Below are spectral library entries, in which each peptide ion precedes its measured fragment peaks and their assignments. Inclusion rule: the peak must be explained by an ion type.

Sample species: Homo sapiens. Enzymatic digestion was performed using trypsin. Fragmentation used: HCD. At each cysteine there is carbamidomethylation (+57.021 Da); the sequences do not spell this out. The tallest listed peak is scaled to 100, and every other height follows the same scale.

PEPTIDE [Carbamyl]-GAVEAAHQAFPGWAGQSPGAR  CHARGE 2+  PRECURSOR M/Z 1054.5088
110.072,25 (imm(H))
120.081,22 (imm(F))
159.091,15 (imm(W))
175.119,26 (y1)
266.125,13 (internal-HQ)
271.140,20 (b3)
400.182,19 (b4)
400.231,15 (y4)
471.218,30 (b5)
672.345,13 (y7)
679.316,22 (b7)
743.380,14 (y8)
783.880,21 (y15^2)
807.373,22 (b8)
878.412,27 (b9)
1008.452,13 (b10-17)
1045.996,45 (parent-17^2)
1083.532,100 (y11)
1230.605,32 (y12)
1301.636,45 (y13)
1429.689,30 (y14)
1566.756,14 (y15)
ID confidence: 99%